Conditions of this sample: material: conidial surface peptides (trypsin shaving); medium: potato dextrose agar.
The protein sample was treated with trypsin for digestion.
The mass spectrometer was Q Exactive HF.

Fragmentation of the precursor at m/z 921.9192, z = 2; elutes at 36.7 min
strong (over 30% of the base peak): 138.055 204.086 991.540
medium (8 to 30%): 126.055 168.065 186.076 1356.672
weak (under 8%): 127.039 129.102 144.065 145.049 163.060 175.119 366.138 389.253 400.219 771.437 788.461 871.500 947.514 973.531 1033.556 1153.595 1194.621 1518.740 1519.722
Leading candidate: ATN[Glycan:HexNAc2Hex4]ITLR - good, 90%
Modifications: an N-glycan of composition HexNAc2Hex4 on N3
Chemical formula: C73H127N13O41
Error: -0.8 ppm
Share of listed intensity explained: 85%
Bonds covered: 2 of 6
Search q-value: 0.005
Order not fixed by the main ion series: A1-I4, T5-L6
Labelled peaks: 175.119: y1+; 389.253: y3+; 400.219: b4+; 138.055: oxonium HexNAc fragment; 144.065: oxonium HexNAc fragment; 168.065: oxonium HexNAc-2H2O; 186.076: oxonium HexNAc-H2O; 204.086: oxonium HexNAc; 366.138: oxonium HexHexNAc; 788.461: Y0+; 991.540: Y1+; 1194.621: Y2+; 1356.672: Y3+; 1518.740: Y4+